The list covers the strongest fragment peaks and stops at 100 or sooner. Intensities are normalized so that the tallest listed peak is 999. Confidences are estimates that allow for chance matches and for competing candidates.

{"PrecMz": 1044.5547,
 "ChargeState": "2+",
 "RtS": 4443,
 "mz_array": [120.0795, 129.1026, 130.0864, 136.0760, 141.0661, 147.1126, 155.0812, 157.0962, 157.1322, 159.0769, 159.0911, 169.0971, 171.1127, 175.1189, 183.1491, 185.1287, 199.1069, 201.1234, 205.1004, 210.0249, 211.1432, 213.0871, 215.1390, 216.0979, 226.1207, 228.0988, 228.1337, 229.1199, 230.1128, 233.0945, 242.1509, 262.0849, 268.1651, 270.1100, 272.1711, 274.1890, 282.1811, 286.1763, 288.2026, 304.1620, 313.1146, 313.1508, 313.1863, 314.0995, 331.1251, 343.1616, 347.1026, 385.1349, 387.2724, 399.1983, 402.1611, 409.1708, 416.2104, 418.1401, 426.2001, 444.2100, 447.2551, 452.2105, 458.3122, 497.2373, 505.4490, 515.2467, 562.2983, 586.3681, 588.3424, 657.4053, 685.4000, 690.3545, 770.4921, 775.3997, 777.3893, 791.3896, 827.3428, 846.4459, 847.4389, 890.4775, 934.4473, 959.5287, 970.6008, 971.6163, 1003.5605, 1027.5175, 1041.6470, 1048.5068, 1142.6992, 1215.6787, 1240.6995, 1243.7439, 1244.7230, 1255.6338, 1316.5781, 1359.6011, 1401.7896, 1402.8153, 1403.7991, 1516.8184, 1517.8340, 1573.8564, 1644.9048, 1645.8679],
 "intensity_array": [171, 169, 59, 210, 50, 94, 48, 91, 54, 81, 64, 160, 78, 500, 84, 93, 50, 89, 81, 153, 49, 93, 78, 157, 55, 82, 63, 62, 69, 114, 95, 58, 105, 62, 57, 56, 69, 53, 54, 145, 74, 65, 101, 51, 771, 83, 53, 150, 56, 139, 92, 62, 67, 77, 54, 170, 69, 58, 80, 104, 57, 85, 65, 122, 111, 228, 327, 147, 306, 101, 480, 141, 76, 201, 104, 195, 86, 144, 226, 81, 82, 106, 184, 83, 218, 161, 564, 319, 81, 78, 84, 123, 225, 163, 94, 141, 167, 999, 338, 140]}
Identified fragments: 175.1189 = y1, 216.0979 = b2, 242.1509 = internal LAG, 274.1890 = y2, 313.1146 = b3-H2O, 313.1863 = internal LAQ, 314.0995 = b3-NH3, 331.1251 = b3, 343.1616 = internal NDL, 387.2724 = y3, 426.2001 = b4-H2O, 444.2100 = b4, 458.3122 = y4, 497.2373 = b5-H2O, 515.2467 = b5, 586.3681 = y5, 657.4053 = y6, 770.4921 = y7, 827.3428 = b9-H2O, 970.6008 = y9, 1041.6470 = y10, 1142.6992 = y11, 1243.7439 = y12, 1401.7896 = y14, 1516.8184 = y15, 1517.8340 = y15 isotope, 1573.8564 = y16, 1644.9048 = y17
Best hit: TNDLAGDGTTTATVLAQAIVR - high, 99%
Elemental formula: C87H150N26O33; Intensity explained: 43%; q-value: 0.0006

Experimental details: Proteins were proteolysed with trypsin. What were the spectra measured on? Q Exactive.